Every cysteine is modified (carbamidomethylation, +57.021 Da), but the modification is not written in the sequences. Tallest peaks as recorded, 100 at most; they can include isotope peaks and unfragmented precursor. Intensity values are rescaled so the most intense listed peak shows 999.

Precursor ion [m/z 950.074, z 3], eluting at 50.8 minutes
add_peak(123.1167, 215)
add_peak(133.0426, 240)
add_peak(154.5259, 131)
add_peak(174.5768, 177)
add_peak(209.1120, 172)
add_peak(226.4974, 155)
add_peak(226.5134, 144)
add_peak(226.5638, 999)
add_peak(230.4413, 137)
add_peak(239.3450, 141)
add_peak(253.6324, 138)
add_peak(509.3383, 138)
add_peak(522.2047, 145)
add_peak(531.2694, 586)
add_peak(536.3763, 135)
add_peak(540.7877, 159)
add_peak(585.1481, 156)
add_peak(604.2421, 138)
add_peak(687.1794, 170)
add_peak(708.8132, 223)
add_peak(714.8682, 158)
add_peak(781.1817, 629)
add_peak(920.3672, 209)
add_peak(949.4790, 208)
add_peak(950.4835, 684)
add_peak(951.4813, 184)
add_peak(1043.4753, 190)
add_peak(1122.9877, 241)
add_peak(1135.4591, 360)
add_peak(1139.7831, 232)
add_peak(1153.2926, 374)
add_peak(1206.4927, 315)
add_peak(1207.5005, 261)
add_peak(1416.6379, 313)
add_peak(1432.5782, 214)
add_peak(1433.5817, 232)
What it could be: {"[Acetyl]-SCSNLCRPCGPTPLANSCNEPCVR": 0.90}
Modified residues: acetylation on the N-terminus
Formula: C111H182N38O40S5
Share of listed intensity explained: 36%
Backbone bonds with an ion: 6 of 23
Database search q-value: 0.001
Precursor neutral mass: 2847.200 Da
Peak labels: 133.04 is C(cam) immonium; 531.27 is y4; 604.24 is b5; 708.81 is y12^2; 920.37 is b7; 1122.99 is y19^2; 1135.46 is y9; 1206.49 is y10; 1207.50 is y10 iso1; 1416.64 is y12; 1432.58 is b12; 1433.58 is b12 iso1

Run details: Conditions of this sample: material: tomb wall material. enzyme=trypsin. Instrument and fragmentation method: Orbitrap Exploris 480, HCD.